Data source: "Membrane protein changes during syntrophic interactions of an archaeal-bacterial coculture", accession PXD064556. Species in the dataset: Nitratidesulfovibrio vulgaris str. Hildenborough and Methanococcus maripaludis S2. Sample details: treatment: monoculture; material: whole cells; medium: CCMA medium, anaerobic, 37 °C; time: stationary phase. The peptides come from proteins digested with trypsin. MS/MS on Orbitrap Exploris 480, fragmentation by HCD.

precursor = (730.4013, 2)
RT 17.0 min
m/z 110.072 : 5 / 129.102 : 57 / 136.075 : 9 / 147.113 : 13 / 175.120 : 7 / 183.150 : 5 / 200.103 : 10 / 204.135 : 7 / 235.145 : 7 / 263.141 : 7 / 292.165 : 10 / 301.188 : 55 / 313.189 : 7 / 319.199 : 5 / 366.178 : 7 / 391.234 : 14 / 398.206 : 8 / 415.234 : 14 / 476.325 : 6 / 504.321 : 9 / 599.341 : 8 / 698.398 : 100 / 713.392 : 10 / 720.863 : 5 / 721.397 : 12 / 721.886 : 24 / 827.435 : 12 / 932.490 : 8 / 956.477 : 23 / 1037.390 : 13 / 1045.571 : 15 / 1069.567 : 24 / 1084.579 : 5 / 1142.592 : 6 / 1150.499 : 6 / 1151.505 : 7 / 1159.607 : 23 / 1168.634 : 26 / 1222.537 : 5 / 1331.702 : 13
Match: KYVIENNALNPGK
Posterior probability: 0.99
Mods: none
Molecular formula: C65H106N18O20
Calculated monoisotopic mass: 1458.7831 Da
Precursor error: +3.4 ppm
Bonds covered: 12 of 12
Precursor neutral mass: 1458.788 Da
What each peak is: y1-H2O = 129.102, y3 = 301.188, y11 = 1168.634, y10 = 1069.567, precursor-NH3(2+) = 721.886, b10 = 1159.607, y9 = 956.477, b9 = 1045.571, y4 = 415.234, b3 = 391.234, y1 = 147.113, y12 = 1331.702, precursor-H2O(2+) = 721.397, y8 = 827.435, y7 = 713.392, b2 = 292.165, imm(Y) = 136.075, b4 = 504.321, b8 = 932.490, y4-NH3 = 398.206, y6 = 599.341, internal-YV = 263.141, y2 = 204.135, internal-YV-CO = 235.145, b10-NH3 = 1142.592, a4 = 476.325